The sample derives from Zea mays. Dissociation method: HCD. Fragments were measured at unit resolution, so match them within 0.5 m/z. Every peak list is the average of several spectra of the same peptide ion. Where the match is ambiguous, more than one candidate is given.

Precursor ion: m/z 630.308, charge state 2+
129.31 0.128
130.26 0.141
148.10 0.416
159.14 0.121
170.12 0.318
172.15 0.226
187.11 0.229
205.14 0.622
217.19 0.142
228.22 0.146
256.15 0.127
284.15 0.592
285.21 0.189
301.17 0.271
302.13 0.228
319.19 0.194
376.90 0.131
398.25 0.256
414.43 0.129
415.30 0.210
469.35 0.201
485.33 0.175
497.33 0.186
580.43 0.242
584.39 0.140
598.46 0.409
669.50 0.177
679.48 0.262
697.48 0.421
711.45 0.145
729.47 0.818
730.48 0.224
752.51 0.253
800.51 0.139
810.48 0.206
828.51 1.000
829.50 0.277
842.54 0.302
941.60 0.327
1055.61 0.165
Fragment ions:
ion	m/z
b(7)	828.51
y(2)	205.14
b(6)	697.48
y(1)	148.10
b(8)	941.60
b(7) isotope	829.50
y(3)-H2O	301.17
b(6)-H2O	679.48
y(2)-H2O	187.11
y(4)-NH3	415.30
b(7)-H2O	810.48
a(4)	469.35
y(3)	319.19
b(4)	497.33
b(9)	1055.61
b(5)	584.39
a(7)	800.51
Sequence: VPYHSLMINGE, probability 0.99
Monoisotopic mass: 1258.6016 Da | Share of listed intensity explained: 48% | Bond coverage: 7 of 10 | Order not fixed by the main ion series: V1-H4